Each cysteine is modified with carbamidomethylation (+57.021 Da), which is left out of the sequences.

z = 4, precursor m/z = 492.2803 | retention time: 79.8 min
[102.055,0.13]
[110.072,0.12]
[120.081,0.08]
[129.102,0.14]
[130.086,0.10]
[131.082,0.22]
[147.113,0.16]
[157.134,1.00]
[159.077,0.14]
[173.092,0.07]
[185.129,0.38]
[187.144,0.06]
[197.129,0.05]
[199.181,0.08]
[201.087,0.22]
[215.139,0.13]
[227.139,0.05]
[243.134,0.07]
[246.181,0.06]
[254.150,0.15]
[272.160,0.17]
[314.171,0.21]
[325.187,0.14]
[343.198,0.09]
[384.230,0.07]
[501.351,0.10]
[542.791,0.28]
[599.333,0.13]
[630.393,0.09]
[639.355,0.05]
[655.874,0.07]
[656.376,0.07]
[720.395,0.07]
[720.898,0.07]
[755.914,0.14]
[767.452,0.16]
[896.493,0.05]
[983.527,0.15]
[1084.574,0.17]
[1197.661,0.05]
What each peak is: y1 +K at 147.113; y2 +V at 246.181; y4 +RV at 501.351; y5 +E at 630.393; y6 +H at 767.452; y6++ at 384.230; y7 +E at 896.493; y8 +S at 983.527; y9 +T at 1084.574; y9++ at 542.791; y10 +L at 1197.661; y10++ at 599.333; y11++ +L at 655.874; y12++ +E at 720.395; y13++ +A at 755.914; b2 +AL at 185.129; b3 +S at 272.160; b4 +A at 343.198; y1-H2O at 129.102; y1-NH3 at 130.086; b3-H2O at 254.150; b4-H2O at 325.187; a2 at 157.134; int(SA-CO) at 131.082; int(SA) at 159.077; int(AE-CO) at 173.092; int(LT-CO) at 187.144; int(LT-H2O) at 197.129; int(AE) at 201.087; int(LT) at 215.139; int(EL) at 243.134; int(IAE) at 314.171; imm E at 102.055; imm H at 110.072; y11++ isotope at 656.376; y12++ isotope at 720.898
Best hit: ALSAIAELLTSEHERVVK
Confidence in the match: 99%
PTMs: none | Molecular formula: C86H148N24O28 | Error: +1.3 ppm | Matched intensity: 96% | Cleavages seen: 15 of 17 | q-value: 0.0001 | Neutral mass: 1965.092 Da

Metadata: Sample from Mus musculus. Conditions of this sample: fraction: SAX fraction pH 3. Digestion of the proteins employed trypsin. Fragmentation type: HCD.